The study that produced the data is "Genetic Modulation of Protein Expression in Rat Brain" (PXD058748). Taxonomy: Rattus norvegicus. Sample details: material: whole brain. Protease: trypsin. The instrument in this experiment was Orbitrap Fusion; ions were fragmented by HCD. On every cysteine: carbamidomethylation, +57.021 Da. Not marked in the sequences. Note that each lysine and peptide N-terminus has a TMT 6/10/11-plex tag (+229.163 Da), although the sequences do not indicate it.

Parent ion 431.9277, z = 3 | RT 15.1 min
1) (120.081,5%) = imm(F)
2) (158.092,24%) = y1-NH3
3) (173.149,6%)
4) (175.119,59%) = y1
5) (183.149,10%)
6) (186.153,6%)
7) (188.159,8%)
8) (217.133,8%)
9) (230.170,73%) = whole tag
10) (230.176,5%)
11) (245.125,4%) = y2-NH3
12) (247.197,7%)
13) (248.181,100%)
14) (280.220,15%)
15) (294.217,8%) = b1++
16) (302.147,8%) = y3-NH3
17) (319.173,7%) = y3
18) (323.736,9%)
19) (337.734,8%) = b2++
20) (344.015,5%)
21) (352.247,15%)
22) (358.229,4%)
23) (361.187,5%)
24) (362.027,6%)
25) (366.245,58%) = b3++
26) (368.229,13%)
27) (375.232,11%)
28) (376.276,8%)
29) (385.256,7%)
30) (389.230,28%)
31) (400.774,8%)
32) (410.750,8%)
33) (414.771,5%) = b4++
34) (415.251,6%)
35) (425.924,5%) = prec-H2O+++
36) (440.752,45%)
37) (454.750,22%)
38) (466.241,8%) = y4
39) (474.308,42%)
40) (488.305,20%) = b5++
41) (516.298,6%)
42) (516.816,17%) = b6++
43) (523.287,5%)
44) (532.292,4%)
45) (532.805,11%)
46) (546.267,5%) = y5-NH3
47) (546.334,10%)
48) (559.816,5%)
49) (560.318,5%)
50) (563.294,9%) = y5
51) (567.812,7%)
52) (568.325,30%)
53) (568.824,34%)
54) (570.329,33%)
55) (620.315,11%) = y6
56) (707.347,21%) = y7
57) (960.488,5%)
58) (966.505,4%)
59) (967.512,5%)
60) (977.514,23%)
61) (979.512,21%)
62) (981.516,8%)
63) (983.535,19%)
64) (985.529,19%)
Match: KSGPFGSR (prob. 0.99)
Modified residues: only the fixed ones
Formula: C52[13C]8H98N14[15N]2O15
Monoisotopic mass: 1292.7607 Da
Precursor error: +0.5 ppm
Intensity explained: 35%
Precursor neutral mass: 1292.761 Da